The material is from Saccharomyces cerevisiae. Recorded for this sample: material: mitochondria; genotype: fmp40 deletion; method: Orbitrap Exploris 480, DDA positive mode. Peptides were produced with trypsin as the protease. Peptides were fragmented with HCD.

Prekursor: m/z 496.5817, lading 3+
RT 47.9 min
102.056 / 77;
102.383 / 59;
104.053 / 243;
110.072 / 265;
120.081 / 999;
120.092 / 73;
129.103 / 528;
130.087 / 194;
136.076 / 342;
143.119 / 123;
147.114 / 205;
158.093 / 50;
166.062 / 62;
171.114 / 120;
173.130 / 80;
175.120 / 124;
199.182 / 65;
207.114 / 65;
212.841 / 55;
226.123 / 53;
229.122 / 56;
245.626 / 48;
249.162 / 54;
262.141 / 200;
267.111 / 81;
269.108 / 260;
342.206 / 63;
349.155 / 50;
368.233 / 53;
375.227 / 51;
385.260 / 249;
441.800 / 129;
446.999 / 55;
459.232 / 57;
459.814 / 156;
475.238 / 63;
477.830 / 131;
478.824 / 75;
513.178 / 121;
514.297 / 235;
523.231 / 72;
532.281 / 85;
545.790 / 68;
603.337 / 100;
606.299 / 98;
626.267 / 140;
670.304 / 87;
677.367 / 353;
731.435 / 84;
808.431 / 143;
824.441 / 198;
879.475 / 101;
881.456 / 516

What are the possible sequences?
MHEDIMKDLLDK (prob. 99%)

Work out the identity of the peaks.
102.056  imm. E
104.053  imm. M
110.072  imm. H
129.103  y1-H2O+
130.087  y1-NH3+
147.114  y1+
262.141  y2+
269.108  b2+
342.206  int. DLL
375.227  y3+
513.178  b4+
545.790  y9++
603.337  y5+
626.267  b5+
731.435  y6+

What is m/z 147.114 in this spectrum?
At m/z 147.114: y1+, corresponding to the last residue (K), charge 1+.

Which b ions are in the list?
b2, b4 and b5.